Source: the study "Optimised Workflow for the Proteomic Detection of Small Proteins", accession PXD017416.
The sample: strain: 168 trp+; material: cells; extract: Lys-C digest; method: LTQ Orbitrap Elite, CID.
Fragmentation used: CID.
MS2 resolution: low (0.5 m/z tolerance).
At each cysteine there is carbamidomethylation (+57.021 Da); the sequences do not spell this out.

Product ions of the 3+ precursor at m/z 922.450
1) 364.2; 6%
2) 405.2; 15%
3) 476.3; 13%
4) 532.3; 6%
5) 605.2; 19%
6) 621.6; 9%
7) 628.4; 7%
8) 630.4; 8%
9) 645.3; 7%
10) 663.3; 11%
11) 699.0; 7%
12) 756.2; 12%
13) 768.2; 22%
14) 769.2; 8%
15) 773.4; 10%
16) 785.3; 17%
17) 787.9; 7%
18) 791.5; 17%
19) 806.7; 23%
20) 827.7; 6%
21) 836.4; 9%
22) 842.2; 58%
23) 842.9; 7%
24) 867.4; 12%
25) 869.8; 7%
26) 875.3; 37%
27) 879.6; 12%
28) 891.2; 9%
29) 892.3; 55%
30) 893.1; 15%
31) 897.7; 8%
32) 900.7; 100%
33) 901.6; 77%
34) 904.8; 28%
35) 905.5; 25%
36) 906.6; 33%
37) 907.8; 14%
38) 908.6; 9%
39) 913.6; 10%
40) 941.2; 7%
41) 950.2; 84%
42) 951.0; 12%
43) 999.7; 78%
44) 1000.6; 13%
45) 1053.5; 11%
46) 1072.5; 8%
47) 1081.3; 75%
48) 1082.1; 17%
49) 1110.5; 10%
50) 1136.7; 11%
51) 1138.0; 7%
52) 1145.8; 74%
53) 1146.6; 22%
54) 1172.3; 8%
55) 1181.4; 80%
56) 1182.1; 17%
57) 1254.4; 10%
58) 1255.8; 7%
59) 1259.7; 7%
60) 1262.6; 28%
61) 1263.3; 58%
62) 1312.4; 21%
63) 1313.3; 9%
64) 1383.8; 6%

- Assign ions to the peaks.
  628.4  y(6)
1259.7  y(11)
630.4  y(11)²⁺
699.0  y(12)²⁺
806.7  y(14)²⁺
906.6  y(16)²⁺
950.2  y(17)²⁺
999.7  y(18)²⁺
1081.3  y(19)²⁺
1145.8  y(20)²⁺
1181.4  y(21)²⁺
787.9  y(21)³⁺
1262.6  y(22)²⁺
1312.4  y(23)²⁺
875.3  y(23)³⁺
405.2  b(3)
476.3  b(4)
605.2  b(5)
768.2  b(6)
867.4  b(7)
1255.8  b(11)
897.7  y(16)-H2O²⁺
756.2  y(13)²⁺ or y(7)
842.2  y(15)²⁺ or y(22)³⁺
1136.7  y(20)-H2O²⁺ or b(10)-H2O
769.2  b(6)+i

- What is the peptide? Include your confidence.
  [+43.0058]-VVYAEYVSEATNHPNYEKPIEAAK, probability 90%

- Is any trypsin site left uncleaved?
  No missed cleavages.